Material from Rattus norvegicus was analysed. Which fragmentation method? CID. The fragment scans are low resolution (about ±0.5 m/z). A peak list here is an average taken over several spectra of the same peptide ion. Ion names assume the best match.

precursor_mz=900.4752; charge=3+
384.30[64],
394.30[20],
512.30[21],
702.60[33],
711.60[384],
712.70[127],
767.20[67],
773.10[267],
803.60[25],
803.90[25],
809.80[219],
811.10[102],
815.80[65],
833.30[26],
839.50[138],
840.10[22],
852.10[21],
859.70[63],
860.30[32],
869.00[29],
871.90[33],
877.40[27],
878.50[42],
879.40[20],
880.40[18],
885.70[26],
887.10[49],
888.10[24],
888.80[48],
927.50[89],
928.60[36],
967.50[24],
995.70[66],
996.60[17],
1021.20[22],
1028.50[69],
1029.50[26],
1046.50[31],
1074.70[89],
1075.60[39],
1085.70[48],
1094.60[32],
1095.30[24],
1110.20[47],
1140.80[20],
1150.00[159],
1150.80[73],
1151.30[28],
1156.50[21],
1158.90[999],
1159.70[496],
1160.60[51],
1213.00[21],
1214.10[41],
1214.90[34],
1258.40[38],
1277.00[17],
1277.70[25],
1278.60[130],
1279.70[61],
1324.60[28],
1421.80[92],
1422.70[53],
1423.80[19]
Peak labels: {"927.50": "y9", "1028.50": "y10 +T", "1324.60": "y13 +PAK", "1421.80": "y14 +P", "711.60": "y14²⁺", "811.10": "y16²⁺ +AQ", "859.70": "y17²⁺ +P", "995.70": "y20²⁺ +GKS", "1074.70": "y22²⁺ +GT", "1110.20": "y23²⁺ +A", "1158.90": "y24²⁺ +P", "1258.40": "y26²⁺ +AQ", "839.50": "y26³⁺", "1278.60": "b14", "887.10": "b19²⁺", "877.40": "b10-H2O", "809.80": "y25-H2O³⁺ or y25-NH3³⁺", "1150.00": "y24-H2O²⁺ or y24-NH3²⁺", "928.60": "y9 iso1", "1029.50": "y10 iso1", "1279.70": "b14 iso1", "1422.70": "y14 iso1"}
Proposed sequence: SPAQPAGTGKSPAQPPAKTPGQQAGLEK
Confidence: 0.99
Modifications: none
Formula: C116H191N35O39
Protein match: Protein piccolo (Pclo, Q9JKS6)
Protein's organism: Rattus norvegicus
Residues whose order the peaks leave open: S1-P2, A3-Q4, G7-T8, G9-S11, A13-Q14, P16-K18, P20-K28